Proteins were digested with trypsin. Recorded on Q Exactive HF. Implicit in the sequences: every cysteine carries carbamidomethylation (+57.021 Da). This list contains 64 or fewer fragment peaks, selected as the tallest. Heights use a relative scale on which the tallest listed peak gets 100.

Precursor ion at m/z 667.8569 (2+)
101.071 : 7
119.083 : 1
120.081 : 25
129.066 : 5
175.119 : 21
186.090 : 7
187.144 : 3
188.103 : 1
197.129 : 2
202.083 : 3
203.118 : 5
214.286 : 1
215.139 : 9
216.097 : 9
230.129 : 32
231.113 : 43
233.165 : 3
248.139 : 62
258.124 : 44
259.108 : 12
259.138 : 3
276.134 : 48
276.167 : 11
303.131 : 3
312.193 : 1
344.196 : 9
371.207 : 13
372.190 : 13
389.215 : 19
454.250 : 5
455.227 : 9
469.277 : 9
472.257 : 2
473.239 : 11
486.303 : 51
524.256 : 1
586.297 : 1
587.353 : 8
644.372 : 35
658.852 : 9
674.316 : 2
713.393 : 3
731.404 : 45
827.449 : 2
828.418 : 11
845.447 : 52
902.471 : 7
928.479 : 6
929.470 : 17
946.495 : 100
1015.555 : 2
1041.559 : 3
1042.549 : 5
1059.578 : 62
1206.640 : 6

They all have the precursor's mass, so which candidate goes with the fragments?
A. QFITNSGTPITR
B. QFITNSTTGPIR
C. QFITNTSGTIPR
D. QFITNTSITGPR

Best fit: A

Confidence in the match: near certain
Annotated peaks:
- a1, 101.071
- immonium F, 120.081
- y1, 175.119
- internal-IT-CO, 187.144
- internal-TN-CO, 188.103
- internal-IT-H2O, 197.129
- internal-NS, 202.083
- internal-IT, 215.139
- internal-TN, 216.097
- a2, 248.139
- b2-H2O, 258.124
- b2-NH3, 259.108
- y2-NH3, 259.138
- b2, 276.134
- y2, 276.167
- internal-TNS, 303.131
- internal-TPI, 312.193
- b3-H2O, 371.207
- b3-NH3, 372.190
- b3, 389.215
- y4-NH3, 469.277
- b4-H2O, 472.257
- b4-NH3, 473.239
- y4, 486.303
- b5-H2O, 586.297
- y5, 587.353
- y6, 644.372
- p-H2O^2, 658.852
- b6-NH3, 674.316
- y7-H2O, 713.393
- y7, 731.404
- y8-NH3, 828.418
- y8, 845.447
- y9-H2O, 928.479
- y9-NH3, 929.470
- y9, 946.495
- y10-H2O, 1041.559
- y10-NH3, 1042.549
- y10, 1059.578
- y11, 1206.640